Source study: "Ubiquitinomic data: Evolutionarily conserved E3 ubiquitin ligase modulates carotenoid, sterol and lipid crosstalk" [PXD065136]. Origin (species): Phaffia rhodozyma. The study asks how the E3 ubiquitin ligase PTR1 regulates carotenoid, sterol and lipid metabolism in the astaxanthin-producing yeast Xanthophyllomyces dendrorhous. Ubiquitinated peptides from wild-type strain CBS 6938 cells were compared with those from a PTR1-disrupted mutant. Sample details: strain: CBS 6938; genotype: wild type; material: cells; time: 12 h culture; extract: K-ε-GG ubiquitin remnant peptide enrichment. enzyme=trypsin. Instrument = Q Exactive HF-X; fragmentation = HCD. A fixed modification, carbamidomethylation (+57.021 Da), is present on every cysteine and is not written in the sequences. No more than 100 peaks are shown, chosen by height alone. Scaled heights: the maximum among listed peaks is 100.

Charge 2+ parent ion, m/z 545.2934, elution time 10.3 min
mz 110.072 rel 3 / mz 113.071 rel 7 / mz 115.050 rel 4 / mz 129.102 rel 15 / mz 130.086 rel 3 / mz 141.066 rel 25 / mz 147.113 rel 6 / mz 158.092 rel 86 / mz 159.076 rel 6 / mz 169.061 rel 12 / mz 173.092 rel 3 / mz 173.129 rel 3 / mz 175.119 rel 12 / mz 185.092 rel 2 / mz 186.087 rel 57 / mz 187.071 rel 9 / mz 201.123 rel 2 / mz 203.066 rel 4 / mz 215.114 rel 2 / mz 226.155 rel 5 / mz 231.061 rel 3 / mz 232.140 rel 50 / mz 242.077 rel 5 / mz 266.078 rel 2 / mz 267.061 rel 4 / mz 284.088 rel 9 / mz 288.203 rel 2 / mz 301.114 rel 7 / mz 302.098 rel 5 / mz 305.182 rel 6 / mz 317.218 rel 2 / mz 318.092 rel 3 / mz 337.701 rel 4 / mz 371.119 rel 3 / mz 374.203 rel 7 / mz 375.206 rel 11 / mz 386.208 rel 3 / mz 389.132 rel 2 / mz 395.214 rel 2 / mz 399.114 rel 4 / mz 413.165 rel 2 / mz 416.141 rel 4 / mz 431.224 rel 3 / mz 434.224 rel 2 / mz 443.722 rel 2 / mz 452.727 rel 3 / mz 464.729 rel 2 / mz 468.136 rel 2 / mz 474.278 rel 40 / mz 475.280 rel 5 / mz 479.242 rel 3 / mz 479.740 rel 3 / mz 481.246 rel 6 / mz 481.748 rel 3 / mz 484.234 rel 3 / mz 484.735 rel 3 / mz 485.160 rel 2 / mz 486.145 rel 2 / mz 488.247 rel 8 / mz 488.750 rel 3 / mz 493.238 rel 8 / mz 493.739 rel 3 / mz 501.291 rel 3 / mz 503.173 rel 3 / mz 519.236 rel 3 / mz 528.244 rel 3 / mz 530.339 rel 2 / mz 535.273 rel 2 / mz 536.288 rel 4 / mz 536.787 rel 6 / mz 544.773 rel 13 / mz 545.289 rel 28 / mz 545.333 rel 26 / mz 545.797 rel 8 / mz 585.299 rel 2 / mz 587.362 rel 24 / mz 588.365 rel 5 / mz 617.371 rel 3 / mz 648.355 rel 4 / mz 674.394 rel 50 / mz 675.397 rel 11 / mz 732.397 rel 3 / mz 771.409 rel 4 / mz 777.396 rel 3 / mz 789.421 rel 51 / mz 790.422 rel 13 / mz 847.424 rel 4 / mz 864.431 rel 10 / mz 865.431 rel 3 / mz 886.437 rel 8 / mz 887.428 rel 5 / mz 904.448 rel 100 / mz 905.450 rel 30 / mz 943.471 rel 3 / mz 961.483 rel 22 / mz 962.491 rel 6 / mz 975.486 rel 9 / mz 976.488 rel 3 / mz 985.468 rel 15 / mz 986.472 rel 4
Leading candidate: KPSELTEGTK
ID confidence: 90%
Modifications: none; Elemental formula: C46H80N12O18; Error: +0.8 ppm; Share of listed intensity explained: 13%; Protein match: Probable phosphate transport protein mir1 (A0A0F7SRC9); Residues the ladder does not order: G8-T9
Fragment annotation: 545.289 = prec^2+, 961.483 = y9, 129.102 = y1-H2O, 864.431 = y8, 962.491 = y9 iso1, 147.113 = y1, 481.246 = y9^2+, 305.182 = y3, 226.155 = b2, 536.288 = prec-H2O^2+, 648.355 = y6, 130.086 = y1-NH3, 943.471 = b9, 777.396 = y7, 865.431 = y8 iso1, 481.748 = y9^2+ iso1, 535.273 = y5, 434.224 = y4